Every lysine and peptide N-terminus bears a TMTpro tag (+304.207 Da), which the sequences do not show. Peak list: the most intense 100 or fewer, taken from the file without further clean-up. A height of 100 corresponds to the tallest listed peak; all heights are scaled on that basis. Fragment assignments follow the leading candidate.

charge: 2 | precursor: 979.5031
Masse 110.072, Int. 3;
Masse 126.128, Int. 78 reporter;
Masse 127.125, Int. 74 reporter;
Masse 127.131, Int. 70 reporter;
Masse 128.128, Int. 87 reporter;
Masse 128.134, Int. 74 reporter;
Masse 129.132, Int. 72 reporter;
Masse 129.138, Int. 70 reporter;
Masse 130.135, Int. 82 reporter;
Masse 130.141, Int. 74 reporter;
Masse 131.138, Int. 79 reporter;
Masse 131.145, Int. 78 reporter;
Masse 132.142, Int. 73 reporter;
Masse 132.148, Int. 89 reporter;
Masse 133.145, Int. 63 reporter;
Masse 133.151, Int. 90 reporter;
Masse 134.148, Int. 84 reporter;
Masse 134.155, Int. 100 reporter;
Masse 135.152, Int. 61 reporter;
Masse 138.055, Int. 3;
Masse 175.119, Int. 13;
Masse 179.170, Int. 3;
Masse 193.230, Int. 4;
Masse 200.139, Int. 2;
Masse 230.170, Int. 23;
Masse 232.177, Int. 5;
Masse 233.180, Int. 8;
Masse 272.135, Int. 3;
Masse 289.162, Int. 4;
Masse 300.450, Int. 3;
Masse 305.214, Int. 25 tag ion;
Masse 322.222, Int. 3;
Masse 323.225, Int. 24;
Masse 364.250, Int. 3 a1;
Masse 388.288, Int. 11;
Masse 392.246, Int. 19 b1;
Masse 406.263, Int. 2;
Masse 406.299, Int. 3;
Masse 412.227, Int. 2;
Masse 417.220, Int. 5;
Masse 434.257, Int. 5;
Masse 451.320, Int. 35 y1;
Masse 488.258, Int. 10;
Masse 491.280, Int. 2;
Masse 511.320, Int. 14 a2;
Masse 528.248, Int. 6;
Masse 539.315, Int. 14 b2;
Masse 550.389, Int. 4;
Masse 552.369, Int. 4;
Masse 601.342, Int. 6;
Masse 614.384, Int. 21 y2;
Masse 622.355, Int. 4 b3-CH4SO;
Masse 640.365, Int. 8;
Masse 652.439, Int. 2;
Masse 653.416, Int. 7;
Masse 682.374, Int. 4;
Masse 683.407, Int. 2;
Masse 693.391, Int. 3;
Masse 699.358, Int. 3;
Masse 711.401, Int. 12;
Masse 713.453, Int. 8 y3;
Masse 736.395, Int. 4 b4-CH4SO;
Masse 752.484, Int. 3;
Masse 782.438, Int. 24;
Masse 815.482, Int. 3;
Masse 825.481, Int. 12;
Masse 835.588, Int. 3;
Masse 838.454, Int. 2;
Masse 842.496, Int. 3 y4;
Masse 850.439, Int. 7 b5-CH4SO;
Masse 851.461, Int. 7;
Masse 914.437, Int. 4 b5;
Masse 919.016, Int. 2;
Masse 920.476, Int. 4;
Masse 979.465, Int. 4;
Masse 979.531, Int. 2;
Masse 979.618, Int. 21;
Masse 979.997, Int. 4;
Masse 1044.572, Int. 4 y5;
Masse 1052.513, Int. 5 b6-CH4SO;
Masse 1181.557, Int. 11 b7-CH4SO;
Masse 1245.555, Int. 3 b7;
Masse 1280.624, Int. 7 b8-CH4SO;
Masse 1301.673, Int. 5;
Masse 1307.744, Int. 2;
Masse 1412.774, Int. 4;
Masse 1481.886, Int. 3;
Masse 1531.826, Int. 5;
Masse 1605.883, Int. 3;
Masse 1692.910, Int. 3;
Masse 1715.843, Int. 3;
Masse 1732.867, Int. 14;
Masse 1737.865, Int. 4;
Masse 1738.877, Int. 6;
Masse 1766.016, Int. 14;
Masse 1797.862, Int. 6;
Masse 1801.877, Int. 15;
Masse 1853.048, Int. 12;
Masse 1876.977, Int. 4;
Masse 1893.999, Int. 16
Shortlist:
#1 SFM[Oxidation]NNW[Oxidation]EVYK - fairly confident
PTMs: oxidation on M3 and oxidation on W6 | Monoisotopic mass: 1956.9901 Da | Bond coverage: 7 of 9 | From protein: ATP-dependent 6-phosphofructokinase, muscle type (PFKM, P08237) | Protein's organism: Homo sapiens | Precursor neutral mass: 1956.992 Da | Order taken from the database: M3-N5

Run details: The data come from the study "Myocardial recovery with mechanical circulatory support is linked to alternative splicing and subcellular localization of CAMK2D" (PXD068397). The sample material stems from Homo sapiens. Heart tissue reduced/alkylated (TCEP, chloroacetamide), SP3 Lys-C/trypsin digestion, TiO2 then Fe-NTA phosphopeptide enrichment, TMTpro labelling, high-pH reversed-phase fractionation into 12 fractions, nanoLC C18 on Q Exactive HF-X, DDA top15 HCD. Peptides were produced with trypsin as the protease. The experiment used Q Exactive HF-X as its mass spectrometer. Fragment m/z values are singly charged equivalents where a charge could be assigned, and as recorded otherwise.